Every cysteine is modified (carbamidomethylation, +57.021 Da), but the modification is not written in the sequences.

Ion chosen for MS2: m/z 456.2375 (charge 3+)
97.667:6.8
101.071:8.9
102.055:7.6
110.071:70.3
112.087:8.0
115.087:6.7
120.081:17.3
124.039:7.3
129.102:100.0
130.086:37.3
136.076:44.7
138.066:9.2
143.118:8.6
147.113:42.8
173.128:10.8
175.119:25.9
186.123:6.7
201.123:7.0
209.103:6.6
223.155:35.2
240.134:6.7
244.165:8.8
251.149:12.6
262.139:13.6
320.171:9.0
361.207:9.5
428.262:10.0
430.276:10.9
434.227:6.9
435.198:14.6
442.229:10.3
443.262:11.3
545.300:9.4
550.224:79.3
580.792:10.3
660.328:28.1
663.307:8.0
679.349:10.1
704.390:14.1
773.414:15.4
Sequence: RYN(deam)DISQKVDK 99%
Mods: deamidation on N3 | Calculated monoisotopic mass: 1365.6888 Da | Mass error: +1.3 ppm | Intensity explained: 52% | Cleavages seen: 7 of 10 | Neutral mass: 1365.691 Da | Order taken from the database: R1-Y2, S6-K8
Marked peaks:
97.667:6.8 "n/a"
101.071:8.9 "Q immonium"
102.055:7.6 "n/a"
110.071:70.3 "n/a"
112.087:8.0 "R-NH3 immonium"
115.087:6.7 "n/a"
120.081:17.3 "n/a"
124.039:7.3 "n/a"
129.102:100.0 "y1-H2O"
130.086:37.3 "y1-NH3"
136.076:44.7 "Y immonium"
138.066:9.2 "n/a"
143.118:8.6 "n/a"
147.113:42.8 "y1"
173.128:10.8 "n/a"
175.119:25.9 "n/a"
186.123:6.7 "n/a"
201.123:7.0 "n/a"
209.103:6.6 "n/a"
223.155:35.2 "n/a"
240.134:6.7 "n/a"
244.165:8.8 "n/a"
251.149:12.6 "n/a"
262.139:13.6 "y2"
320.171:9.0 "b2"
361.207:9.5 "y3"
428.262:10.0 "n/a"
430.276:10.9 "n/a"
434.227:6.9 "n/a"
435.198:14.6 "b3"
442.229:10.3 "n/a"
443.262:11.3 "internal SQKV"
545.300:9.4 "n/a"
550.224:79.3 "b4"
580.792:10.3 "n/a"
660.328:28.1 "n/a"
663.307:8.0 "b5"
679.349:10.1 "n/a"
704.390:14.1 "y6"
773.414:15.4 "n/a"

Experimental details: Digestion enzyme: trypsin. Note that the data were acquired on Q Exactive Plus with HCD fragmentation.